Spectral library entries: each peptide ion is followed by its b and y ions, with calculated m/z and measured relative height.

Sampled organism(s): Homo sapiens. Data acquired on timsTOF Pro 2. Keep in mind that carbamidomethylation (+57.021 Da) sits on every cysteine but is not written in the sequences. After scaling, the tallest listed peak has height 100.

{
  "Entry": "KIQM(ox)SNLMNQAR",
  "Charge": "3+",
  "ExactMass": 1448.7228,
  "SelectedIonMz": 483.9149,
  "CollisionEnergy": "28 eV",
  "mass_to_charge": [718.355,619.298,488.258,831.439,374.215,517.280,732.382,604.312,370.245,846.425,962.480],
  "ab": [100,99,83,79,64,55,51,44,42,7,7],
  "annotation": ["b(6)","y(5)","y(4)","b(7)","y(3)","b(4)","y(6)","b(5)","b(3)","y(7)","b(8)"]
}

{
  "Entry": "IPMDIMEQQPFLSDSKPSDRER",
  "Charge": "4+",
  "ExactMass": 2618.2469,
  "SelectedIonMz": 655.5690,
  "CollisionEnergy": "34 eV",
  "mass_to_charge": [767.386,570.296,645.326,1089.528,487.754,662.322,759.374,718.860,895.445,588.784,457.212,974.501,831.416,1086.496,701.336,958.437,342.185,575.290,830.379],
  "ab": [100,99,90,84,79,75,74,65,60,60,59,56,51,50,44,38,28,27,17],
  "annotation": ["y(13)++","b(5)","y(11)++","y(9)","y(8)++","y(5)","y(6)","y(12)++","y(15)++","y(10)++","b(4)","y(8)","y(14)++","b(9)","b(6)","b(8)","b(3)","y(4)","b(7)"]
}

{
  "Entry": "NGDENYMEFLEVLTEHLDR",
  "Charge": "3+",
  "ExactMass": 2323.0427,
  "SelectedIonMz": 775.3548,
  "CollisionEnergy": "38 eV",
  "mass_to_charge": [883.463,824.288,491.769,287.099,1019.483,982.532,540.289,770.379,897.940,750.888,1111.574,693.247,385.693],
  "ab": [100,78,72,69,64,55,51,50,48,41,37,23,18],
  "annotation": ["y(7)","b(7)","y(8)++","b(3)","y(16)++","y(8)","y(4)","y(6)","y(14)++","y(12)++","y(9)","b(6)","y(6)++"]
}

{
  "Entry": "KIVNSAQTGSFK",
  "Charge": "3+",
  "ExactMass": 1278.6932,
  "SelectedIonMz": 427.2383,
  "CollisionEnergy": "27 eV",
  "mass_to_charge": [438.235,271.668,294.181,613.367,667.341,741.425,539.282,825.410,542.330,455.298,381.213],
  "ab": [100,82,73,72,63,62,58,55,51,42,41],
  "annotation": ["y(4)","b(5)++","y(2)","b(6)","y(6)","b(7)","y(5)","y(8)","b(5)","b(4)","y(3)"]
}

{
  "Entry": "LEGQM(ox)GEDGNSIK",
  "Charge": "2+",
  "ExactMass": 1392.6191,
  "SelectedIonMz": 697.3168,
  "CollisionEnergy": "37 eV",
  "mass_to_charge": [819.384,428.214,347.229,966.420,1151.500,876.340,518.293,1047.405,762.363,575.249,933.362],
  "ab": [100,59,57,52,52,39,32,23,22,19,18],
  "annotation": ["y(8)","b(4)","y(3)","y(9)","y(11)","b(8)","y(5)","b(10)","y(7)","b(5)","b(9)"]
}

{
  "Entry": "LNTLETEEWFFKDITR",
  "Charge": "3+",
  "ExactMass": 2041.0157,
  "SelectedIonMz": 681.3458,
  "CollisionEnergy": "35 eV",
  "mass_to_charge": [800.886,571.309,926.509,801.399,621.319,736.364,907.952,685.841,556.798,632.373,389.251,463.758,964.973,504.278,1241.631,827.393,1112.589,329.182,857.428,779.441],
  "ab": [100,75,75,72,68,62,59,52,51,50,49,46,41,40,39,37,37,36,34,29],
  "annotation": ["y(12)++","b(5)","y(7)","b(7)","y(9)++","y(11)++","y(14)++","y(10)++","y(8)++","y(5)","y(3)","y(7)++","y(15)++","y(4)","y(9)","b(13)++","y(8)","b(3)","y(13)++","y(6)"]
}

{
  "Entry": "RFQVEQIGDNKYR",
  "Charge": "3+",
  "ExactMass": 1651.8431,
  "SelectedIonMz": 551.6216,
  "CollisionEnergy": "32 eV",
  "mass_to_charge": [531.304,752.369,376.688,432.235,580.320,865.453,788.405,660.346,993.511,695.347,901.489],
  "ab": [100,70,68,62,54,54,45,35,32,31,9],
  "annotation": ["b(4)","y(6)","y(6)++","b(3)","y(4)","y(7)","b(6)","b(5)","y(8)","y(5)","b(7)"]
}

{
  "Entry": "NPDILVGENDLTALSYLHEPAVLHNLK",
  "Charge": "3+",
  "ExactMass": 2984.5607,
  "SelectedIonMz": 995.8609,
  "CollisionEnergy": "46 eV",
  "mass_to_charge": [1167.608,817.457,1273.684,440.214,1180.584,1387.740,553.298,717.399,374.240,1330.226,891.541,1436.266,1074.576,579.325,1017.555,327.130,709.388,511.299,1139.097,1217.142,652.366,624.383,1157.643,1067.500,1352.669,838.430],
  "ab": [100,86,76,58,48,48,43,38,38,37,35,35,35,33,31,31,30,28,27,25,21,17,14,13,12,12],
  "annotation": ["y(21)++","y(14)++","y(23)++","b(4)","b(11)","y(25)++","b(5)","y(12)++","y(3)","y(24)++","y(8)","y(26)++","y(19)++","y(10)++","y(18)++","b(3)","b(7)","y(4)","y(20)++","y(22)++","b(6)","y(5)","y(10)","b(10)","b(13)","b(8)"]
}

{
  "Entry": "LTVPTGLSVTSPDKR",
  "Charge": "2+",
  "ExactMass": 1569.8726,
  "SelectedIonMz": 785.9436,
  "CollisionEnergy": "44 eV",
  "mass_to_charge": [889.474,1257.680,515.294,303.214,1059.579,569.329,512.308,314.207,602.326,802.442,868.514,1002.558,682.413,1160.627,703.373,1356.748],
  "ab": [100,92,91,83,49,44,41,40,39,37,37,28,27,25,24,11],
  "annotation": ["y(8)","y(12)","y(4)","y(2)","y(10)","b(6)","b(5)","b(3)","y(5)","y(7)","b(9)","y(9)","b(7)","y(11)","y(6)","y(13)"]
}

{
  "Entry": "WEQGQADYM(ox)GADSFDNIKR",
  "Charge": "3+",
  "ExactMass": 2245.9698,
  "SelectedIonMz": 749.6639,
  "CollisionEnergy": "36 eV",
  "mass_to_charge": [561.781,815.332,902.402,501.209,966.431,1122.554,716.830,1065.532,645.368,1036.936,440.238,774.343,700.305,978.395,444.188,809.862,994.495,1030.953,879.468,316.129,792.436,1455.548],
  "ab": [100,87,73,70,70,65,64,63,62,61,58,55,53,53,52,51,51,45,42,38,30,15],
  "annotation": ["y(10)++","b(7)","y(16)++","b(4)","y(17)++","y(10)","y(12)++","y(9)","y(5)","b(18)++","y(7)++","y(13)++","b(6)","b(8)","b(3)","y(14)++","y(8)","y(18)++","y(7)","b(2)","y(6)","b(13)"]
}

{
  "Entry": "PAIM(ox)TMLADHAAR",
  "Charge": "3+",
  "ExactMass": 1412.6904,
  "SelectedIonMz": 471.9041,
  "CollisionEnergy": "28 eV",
  "mass_to_charge": [320.662,493.248,454.252,623.308,884.441,569.279,620.297,566.766,530.264,282.181,429.217,640.316,960.453,985.488,1132.524,661.305,753.400],
  "ab": [100,87,45,45,41,39,38,38,36,32,29,25,23,23,21,17,6],
  "annotation": ["y(6)++","y(9)++","y(4)","y(11)++","y(8)","y(5)","b(12)++","y(10)++","b(5)","b(3)","b(4)","y(6)","b(9)","y(9)","y(10)","b(6)","y(7)"]
}

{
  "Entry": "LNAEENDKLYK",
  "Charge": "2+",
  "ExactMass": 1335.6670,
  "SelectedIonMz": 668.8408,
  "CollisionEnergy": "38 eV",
  "mass_to_charge": [780.425,666.382,1027.505,310.176,299.171,228.134,1109.547,909.468,1223.590,423.260,1038.510,914.421,551.355,1190.569],
  "ab": [100,93,78,76,74,65,62,59,59,57,56,55,33,21],
  "annotation": ["y(6)","y(5)","b(9)","y(2)","b(3)","b(2)","y(9)","y(7)","y(10)","y(3)","y(8)","b(8)","y(4)","b(10)"]
}